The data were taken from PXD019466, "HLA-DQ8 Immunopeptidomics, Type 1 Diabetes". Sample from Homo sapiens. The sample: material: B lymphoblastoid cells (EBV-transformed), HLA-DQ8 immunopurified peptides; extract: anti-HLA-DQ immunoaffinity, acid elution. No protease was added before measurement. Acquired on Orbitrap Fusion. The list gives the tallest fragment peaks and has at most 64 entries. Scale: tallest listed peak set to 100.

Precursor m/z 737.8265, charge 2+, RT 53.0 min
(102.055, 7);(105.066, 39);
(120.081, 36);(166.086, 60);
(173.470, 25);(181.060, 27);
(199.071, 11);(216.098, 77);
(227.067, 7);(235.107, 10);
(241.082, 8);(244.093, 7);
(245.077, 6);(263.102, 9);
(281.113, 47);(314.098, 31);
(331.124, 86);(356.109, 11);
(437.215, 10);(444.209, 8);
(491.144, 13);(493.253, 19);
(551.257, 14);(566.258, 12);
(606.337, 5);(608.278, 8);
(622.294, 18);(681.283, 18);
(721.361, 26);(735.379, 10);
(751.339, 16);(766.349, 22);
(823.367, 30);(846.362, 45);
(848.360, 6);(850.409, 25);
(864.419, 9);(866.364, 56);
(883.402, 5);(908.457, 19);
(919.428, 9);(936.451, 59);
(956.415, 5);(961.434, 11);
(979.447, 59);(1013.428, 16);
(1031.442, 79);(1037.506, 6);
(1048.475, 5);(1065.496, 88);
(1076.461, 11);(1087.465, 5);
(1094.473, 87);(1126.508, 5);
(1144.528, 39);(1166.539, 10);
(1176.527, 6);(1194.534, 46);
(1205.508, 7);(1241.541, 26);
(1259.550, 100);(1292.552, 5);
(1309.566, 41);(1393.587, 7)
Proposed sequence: SQDLGQHGLEEDF (high, 99%)
Modifications: none
Molecular formula: C62H91N17O25
Mass error: +0.8 ppm
Share of listed intensity explained: 65%
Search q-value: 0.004
Protein: Serglycin (SRGN, P10124)
Location: 144-156
Protein's organism: Homo sapiens
Order taken from the database: S1-Q2, G5-Q6
Identified fragments: immonium E 102.055, immonium F 120.081, y1+ 166.086, b2-NH3+ 199.071, b2+ 216.098, int(ED-H2O) 227.067, int(QD) 244.093, int(ED) 245.077, y2-H2O+ 263.102, y2+ 281.113, b3-NH3+ 314.098, b3+ 331.124, int(HGLE) 437.215, b4+ 444.209, b7+ 766.349, b8+ 823.367, y7+ 846.362, a9+ 908.457, b9-NH3+ 919.428, b9+ 936.451, y8-H2O+ 956.415, y9-H2O+ 1013.428, y9+ 1031.442, a10+ 1037.506, b10-NH3+ 1048.475, b10+ 1065.496, y10-H2O+ 1126.508, y10+ 1144.528, a11+ 1166.539, b11-H2O+ 1176.527, b11+ 1194.534, y11-H2O+ 1241.541, y11+ 1259.550, b12+ 1309.566